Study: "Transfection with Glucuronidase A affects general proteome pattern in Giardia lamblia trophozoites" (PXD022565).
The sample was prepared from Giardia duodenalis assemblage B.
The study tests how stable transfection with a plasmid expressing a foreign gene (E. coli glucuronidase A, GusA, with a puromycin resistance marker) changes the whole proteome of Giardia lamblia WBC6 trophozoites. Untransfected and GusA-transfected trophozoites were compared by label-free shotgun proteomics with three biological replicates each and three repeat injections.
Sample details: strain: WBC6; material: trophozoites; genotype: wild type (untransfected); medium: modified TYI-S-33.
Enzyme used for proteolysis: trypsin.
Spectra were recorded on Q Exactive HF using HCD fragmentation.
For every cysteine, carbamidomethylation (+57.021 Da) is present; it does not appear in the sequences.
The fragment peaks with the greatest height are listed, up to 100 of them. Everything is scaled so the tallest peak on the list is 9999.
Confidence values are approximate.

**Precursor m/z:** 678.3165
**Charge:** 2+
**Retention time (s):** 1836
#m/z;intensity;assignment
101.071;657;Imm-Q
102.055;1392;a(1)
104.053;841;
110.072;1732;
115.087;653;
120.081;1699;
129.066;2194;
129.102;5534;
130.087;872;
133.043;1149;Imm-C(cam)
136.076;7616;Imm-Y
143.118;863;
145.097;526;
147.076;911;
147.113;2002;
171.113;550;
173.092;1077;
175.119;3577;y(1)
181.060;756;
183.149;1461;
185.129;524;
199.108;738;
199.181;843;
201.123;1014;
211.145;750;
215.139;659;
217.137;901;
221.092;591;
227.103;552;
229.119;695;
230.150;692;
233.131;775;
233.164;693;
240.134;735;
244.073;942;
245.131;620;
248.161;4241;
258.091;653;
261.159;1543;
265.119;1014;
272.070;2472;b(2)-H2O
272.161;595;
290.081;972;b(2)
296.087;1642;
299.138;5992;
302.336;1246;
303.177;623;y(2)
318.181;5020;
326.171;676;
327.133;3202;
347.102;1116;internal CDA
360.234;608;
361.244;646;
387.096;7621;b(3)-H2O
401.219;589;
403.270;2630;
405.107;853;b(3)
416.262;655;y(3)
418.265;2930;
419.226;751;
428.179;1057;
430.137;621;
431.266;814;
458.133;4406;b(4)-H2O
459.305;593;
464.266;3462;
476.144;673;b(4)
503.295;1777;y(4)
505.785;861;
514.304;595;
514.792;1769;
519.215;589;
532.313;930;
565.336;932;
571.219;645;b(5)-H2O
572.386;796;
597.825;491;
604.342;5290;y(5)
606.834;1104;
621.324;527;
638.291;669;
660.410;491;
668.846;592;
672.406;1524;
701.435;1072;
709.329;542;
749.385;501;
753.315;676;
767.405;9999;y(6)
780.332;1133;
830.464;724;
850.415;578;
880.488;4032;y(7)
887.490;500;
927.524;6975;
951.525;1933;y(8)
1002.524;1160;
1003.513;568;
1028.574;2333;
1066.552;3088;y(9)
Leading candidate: ECDALYTSLQR
Match probability: 99%
Alternative assignments: none in contention
Mods: only the fixed ones; Calculated monoisotopic mass: 1354.6187 Da; Precursor mass error: -0.2 ppm; Matched intensity: 37%; Bonds covered: 9 of 10; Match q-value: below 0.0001
Another precursor seems to contribute: YYTPEELVGKR, 2+, precursor 677.85. Ions: b(2) 327.133, y(3) 360.234, b(3) 428.179, y(4) 459.305, y(5) 572.386, y(6) 701.435, y(8) 927.524, y(9) 1028.574